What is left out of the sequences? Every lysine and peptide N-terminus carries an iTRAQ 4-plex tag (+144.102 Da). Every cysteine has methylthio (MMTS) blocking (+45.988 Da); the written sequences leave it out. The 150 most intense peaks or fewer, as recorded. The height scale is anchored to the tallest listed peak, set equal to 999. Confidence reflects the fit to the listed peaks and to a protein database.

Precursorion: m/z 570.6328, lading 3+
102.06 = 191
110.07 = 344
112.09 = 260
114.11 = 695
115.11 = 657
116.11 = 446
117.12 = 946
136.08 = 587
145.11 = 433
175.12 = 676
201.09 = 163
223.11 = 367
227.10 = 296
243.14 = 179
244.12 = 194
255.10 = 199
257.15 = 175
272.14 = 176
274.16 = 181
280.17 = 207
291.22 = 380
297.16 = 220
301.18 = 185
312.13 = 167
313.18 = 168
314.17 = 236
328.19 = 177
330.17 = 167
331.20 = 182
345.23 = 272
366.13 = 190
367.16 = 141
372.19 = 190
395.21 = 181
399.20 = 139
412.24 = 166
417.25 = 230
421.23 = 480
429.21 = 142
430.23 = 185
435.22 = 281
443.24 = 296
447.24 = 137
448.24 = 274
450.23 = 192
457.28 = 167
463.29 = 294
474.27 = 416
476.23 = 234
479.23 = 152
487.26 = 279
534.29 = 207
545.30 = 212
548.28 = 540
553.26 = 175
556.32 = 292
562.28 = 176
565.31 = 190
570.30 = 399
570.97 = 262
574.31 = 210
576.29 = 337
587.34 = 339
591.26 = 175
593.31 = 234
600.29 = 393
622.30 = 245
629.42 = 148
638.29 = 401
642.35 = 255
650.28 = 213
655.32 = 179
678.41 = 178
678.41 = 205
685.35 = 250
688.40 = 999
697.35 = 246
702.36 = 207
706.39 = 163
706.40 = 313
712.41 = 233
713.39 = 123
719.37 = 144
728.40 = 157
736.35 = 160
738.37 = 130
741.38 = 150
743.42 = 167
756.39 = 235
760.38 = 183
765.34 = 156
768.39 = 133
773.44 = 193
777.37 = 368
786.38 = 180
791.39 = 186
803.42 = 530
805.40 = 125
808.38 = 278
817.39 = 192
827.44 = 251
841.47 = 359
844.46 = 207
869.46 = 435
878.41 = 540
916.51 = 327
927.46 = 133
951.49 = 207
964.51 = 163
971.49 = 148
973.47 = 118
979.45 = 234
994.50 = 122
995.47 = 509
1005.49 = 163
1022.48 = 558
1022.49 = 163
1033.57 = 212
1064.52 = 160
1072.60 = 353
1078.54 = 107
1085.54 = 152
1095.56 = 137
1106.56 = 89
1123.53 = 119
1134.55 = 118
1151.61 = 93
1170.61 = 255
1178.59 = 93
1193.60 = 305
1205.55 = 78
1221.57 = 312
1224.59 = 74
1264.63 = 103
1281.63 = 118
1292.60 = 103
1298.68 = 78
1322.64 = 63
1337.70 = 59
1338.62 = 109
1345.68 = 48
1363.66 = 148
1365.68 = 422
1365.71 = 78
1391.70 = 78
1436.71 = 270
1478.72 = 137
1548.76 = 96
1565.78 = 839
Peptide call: SYQDRLDTLEAVR [99%]
Modified residues: only the fixed ones
Calculated monoisotopic mass: 1708.8866 Da
Mass error: -5.9 ppm
Bond coverage: 9 of 12
From protein: Biotin synthase (bioB, B5ELR8)
Residues: 170-182
Observed mass: 1708.877 Da
Order not shown by the fragments: S1-D4
Assignments: 175.12: y1 +R, 345.23: y3 +AV, 474.27: y4 +E, 587.34: y5 +L, 688.40: y6 +T, 803.42: y7 +D, 916.51: y8 +L, 1072.60: y9 +R, 638.29: b4, 1022.49: b7 +RLD, 1123.53: b8 +T, 562.28: b8++, 1365.68: b10 +LE, 1436.71: b11 +A, 768.39: b12++ +V, 786.38: y7-NH3, 1170.61: y10-NH3, 1298.68: y11-NH3, 777.37: b5-NH3, 1005.49: b7-NH3, 553.26: b8-H2O++, 994.50: a7, 1095.56: a8, 330.17: internal-LDT, 112.09: imm R-NH3, 136.08: imm Y, 145.11: whole tag, 114.11: reporter ion, 115.11: reporter ion, 116.11: reporter ion, 117.12: reporter ion

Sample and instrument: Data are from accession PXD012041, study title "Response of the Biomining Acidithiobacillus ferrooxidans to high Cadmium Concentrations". Sample species: Acidithiobacillus ferrooxidans ATCC 53993. Experimental condition: strain: ATCC 53993; material: cells; itraq mix: control (114), adapted to 100 mM CdSO4 (115), 60 min shock in 75 mM CdSO4 (116). Proteins were proteolysed with trypsin. Mass spectrometer used: TripleTOF 5600.